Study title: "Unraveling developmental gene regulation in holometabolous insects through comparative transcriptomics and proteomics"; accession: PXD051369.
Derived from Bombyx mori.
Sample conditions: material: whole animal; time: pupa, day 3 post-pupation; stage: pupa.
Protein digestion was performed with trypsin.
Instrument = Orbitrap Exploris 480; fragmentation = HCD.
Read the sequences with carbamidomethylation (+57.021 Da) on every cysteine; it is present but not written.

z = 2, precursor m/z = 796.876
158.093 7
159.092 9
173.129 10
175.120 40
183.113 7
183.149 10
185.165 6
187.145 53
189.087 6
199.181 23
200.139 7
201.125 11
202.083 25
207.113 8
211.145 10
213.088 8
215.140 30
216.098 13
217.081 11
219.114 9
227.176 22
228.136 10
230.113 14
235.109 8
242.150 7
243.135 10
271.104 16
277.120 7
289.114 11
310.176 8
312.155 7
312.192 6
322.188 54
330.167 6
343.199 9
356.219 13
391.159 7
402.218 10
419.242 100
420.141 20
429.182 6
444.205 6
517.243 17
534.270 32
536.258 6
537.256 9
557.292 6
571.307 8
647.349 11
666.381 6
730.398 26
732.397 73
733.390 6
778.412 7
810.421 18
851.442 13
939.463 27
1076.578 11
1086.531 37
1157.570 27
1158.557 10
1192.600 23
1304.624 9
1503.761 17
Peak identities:
mz,ion
175.120,y1
322.188,y2
534.270,y4
647.349,y5
810.421,y6
939.463,y7
1086.531,y8
1157.570,y9
1304.624,y10
202.083,b2
289.114,b3
158.093,y1-NH3
517.243,y4-NH3
271.104,b3-H2O
Best hit: SNSFAFEYIPDFR
How sure: 99%
PTMs: none; Share of listed intensity explained: 31%; Backbone bonds with an ion: 10 of 12; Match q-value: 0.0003